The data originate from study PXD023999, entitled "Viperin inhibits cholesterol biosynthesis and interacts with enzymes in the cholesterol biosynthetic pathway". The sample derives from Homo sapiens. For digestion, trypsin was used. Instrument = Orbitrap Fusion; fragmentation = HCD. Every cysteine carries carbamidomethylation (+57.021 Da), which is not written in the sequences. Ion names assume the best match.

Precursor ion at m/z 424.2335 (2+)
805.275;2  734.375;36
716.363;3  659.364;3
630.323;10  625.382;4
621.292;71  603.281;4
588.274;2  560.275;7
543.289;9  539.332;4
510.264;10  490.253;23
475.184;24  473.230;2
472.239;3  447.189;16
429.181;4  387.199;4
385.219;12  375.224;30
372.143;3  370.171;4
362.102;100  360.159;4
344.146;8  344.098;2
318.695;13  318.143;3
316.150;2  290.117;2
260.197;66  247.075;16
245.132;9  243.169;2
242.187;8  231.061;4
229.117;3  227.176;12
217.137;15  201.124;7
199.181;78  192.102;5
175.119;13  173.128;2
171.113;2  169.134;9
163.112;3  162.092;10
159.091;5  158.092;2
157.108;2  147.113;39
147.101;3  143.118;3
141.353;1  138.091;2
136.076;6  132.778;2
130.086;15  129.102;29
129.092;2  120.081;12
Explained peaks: 129.102 [y1-H2O] | 130.086 [y1-NH3] | 147.113 [y1] | 199.181 [a2] | 201.124 [internal-DL-CO] | 217.137 [internal-LM-CO] | 227.176 [b2] | 229.117 [internal-DL] | 231.061 [internal-DD] | 242.187 [y2-H2O] | 243.169 [y2-NH3] | 245.132 [internal-LM] | 247.075 [internal-MD] | 260.197 [y2] | 344.146 [internal-DDL] | 360.159 [internal-LMD] | 362.102 [internal-MDD] | 375.224 [y3] | 472.239 [y4-H2O] | 473.230 [y4-NH3] | 475.184 [internal-LMDD] | 490.253 [y4] | 560.275 [a5] | 588.274 [b5] | 603.281 [y5-H2O] | 621.292 [y5] | 716.363 [y6-H2O] | 734.375 [y6]
Likeliest peptide: LLMDDLK
ID confidence: 99%
Close rivals: none found
Modified residues: none
Chemical formula: C37H66N8O12S
Bond coverage: 6 of 6
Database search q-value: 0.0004
Protein: Long-chain-fatty-acid--CoA ligase 1 (ACSL1, P33121)